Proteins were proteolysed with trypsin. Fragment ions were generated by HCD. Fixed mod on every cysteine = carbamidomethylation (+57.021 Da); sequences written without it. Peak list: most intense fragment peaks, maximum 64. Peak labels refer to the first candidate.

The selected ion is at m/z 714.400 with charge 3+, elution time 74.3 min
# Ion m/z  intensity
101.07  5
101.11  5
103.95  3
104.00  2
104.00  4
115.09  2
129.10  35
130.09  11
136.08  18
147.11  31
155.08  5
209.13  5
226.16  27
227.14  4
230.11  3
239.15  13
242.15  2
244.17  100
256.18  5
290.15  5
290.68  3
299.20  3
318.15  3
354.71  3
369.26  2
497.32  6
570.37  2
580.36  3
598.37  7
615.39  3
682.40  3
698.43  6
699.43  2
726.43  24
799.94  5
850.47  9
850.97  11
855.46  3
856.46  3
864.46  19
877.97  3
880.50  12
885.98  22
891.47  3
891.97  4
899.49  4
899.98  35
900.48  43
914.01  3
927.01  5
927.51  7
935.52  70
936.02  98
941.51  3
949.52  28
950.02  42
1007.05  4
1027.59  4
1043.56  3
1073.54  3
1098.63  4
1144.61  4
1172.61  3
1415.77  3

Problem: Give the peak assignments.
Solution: immonium Q (101.07); immonium K (101.11); y1-H2O (129.10); y1-NH3 (130.09); immonium Y (136.08); y1 (147.11); int(PG) (155.08); y2-H2O (226.16); y2-NH3 (227.14); int(QT) (230.11); b2-NH3 (239.15); int(IQ) (242.15); y2 (244.17); b2 (256.18); b5-H2O++ (290.68); int(PGY) (318.15); b6-H2O++ (354.71); b3 (369.26); b4 (497.32); a5 (570.37); b5-H2O (580.36); b5 (598.37); a6 (698.43); b6 (726.43); b14++ (799.94); b15-H2O++ (855.46); b15++ (864.46); b8 (880.50); b16-NH3++ (891.47); b16-NH3++ iso1 (891.97); b16++ (899.98); b16++ iso1 (900.48); b17++ (949.52); b17++ iso1 (950.02); y9 (1027.59); b9 (1043.56); y10 (1098.63); y13 (1415.77)

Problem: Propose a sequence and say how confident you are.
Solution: VRIQTQPGYANTLREAVPK - firm, 99%

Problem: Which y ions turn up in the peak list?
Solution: y1, y2, y9, y10 and y13.

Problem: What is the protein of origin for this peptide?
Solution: Solute carrier family 25 member 3 (Slc25a3, Q8VEM8), residues 183 to 201.

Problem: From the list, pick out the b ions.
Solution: b2, b3, b4, b5, b6, b8, b9, b14, b15, b16 and b17.